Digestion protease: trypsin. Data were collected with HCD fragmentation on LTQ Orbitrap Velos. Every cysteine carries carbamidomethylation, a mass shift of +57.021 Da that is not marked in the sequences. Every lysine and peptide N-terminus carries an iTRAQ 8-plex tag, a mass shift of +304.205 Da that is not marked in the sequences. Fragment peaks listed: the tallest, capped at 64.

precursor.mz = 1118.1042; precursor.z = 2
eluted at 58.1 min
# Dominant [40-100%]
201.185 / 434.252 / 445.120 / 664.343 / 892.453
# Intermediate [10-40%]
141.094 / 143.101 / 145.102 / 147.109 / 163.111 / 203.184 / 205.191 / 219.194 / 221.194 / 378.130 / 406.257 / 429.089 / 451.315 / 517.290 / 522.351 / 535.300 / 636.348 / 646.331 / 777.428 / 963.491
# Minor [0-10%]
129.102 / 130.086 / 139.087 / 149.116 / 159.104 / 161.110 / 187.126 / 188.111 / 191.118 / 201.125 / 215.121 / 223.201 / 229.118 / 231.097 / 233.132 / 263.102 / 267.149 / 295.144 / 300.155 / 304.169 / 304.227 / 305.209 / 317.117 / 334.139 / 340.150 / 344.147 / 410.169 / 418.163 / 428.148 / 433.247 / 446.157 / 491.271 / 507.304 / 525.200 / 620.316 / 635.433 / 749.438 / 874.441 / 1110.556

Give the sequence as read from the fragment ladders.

The precursor sits at m/z 1118.1042 with charge 2+, so the neutral mass is 2234.194 Da.

Reading the y ions from the C-terminus, with water plus a proton (19.018) as the start:
y1 451.315: +432.297 = K(+304.21)
y2 522.351: +71.036 = A
y3 635.433: +113.082 = L/I
Remaining mass between the last y ion and MH+: 1599.77 = a gap of unknown composition

The b ladder begins at 1.007 (a proton) and is read from the N-terminus:
b1 434.252: +433.245 = E with the terminal +304.21
b2 535.300: +101.048 = T
b3 664.343: +129.043 = E
b4 777.428: +113.085 = L/I
b5 892.453: +115.025 = D
b6 963.491: +71.038 = A
b7 1110.556: +147.065 = F

The complement of y 635.433 lies 490.22 from b 1110.556: a gap of unknown composition

The steps fix ETELDAF{490.22}LAK, where a mass stands for residues that they leave open. Mass does not tell L from I, so L stands for either.

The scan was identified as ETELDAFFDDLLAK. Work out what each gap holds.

FDDL weighs 490.206, for the gap of 490.22.
Its calculated mass is 2234.193 Da, and the precursor gives 2234.194.

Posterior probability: 99%
Interpreted peaks: 434.252 is b1, 892.453 is b5, 664.343 is b3, 451.315 is y1, 963.491 is b6, 535.300 is b2, 378.130 is internal FDD, 636.348 is a3, 522.351 is y2, 517.290 is b2-H2O, 777.428 is b4, 646.331 is b3-H2O, 406.257 is a1, 305.209 is tag ion, 525.200 is internal FFDD, 507.304 is a2, 874.441 is b5-H2O, 410.169 is internal FFD, 334.139 is internal DAF, 300.155 is internal LDA, 635.433 is y3, 344.147 is internal DDL, 1110.556 is b7, 749.438 is a4